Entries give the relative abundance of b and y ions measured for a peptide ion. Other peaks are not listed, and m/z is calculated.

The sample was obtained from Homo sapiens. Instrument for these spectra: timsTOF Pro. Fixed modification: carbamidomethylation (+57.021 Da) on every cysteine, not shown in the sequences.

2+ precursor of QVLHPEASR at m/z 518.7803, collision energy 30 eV
> (333.188,28) = y3
> (341.218,11) = b3
> (462.231,20) = y4
> (478.277,55) = b4
> (559.283,100) = y5
> (696.342,44) = y6
> (775.410,53) = b7
> (809.426,69) = y7
> (862.442,24) = b8
> (908.495,38) = y8

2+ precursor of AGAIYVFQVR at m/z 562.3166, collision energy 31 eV
> (402.246,53) = y3
> (549.314,19) = y4
> (648.383,100) = y5
> (811.446,59) = y6
> (850.446,99) = b8
> (924.530,32) = y7
> (995.567,50) = y8

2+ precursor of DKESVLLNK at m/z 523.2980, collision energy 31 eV
> (244.129,38) = b2
> (261.156,39) = y2
> (373.172,20) = b3
> (374.240,37) = y3
> (460.204,22) = b4
> (487.324,81) = y4
> (559.272,24) = b5
> (586.392,40) = y5
> (672.356,67) = b6
> (673.424,49) = y6
> (785.440,38) = b7
> (802.467,100) = y7
> (899.483,19) = b8
> (930.562,11) = y8

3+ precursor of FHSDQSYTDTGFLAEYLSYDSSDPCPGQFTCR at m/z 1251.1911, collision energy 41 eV
> (436.197,62) = y3
> (561.745,95) = y9(2+)
> (768.346,34) = y6
> (850.365,100) = b15(2+)
> (865.398,51) = y7
> (931.897,80) = b16(2+)
> (1026.925,67) = y17(2+)
> (1031.955,78) = b18(2+)
> (1113.487,90) = b19(2+)
> (1122.482,92) = y9
> (1171.000,71) = b20(2+)
> (1315.546,44) = b23(2+)
> (1324.541,63) = y11
> (1658.688,65) = b29(2+)

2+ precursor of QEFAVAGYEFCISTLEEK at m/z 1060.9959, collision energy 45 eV
> (405.177,98) = b3
> (476.214,100) = b4
> (518.282,9) = y4
> (646.320,74) = b6
> (703.341,57) = b7
> (706.362,80) = y6
> (819.446,74) = y7
> (866.404,92) = b8
> (979.477,64) = y8
> (1126.545,20) = y9
> (1475.672,83) = y12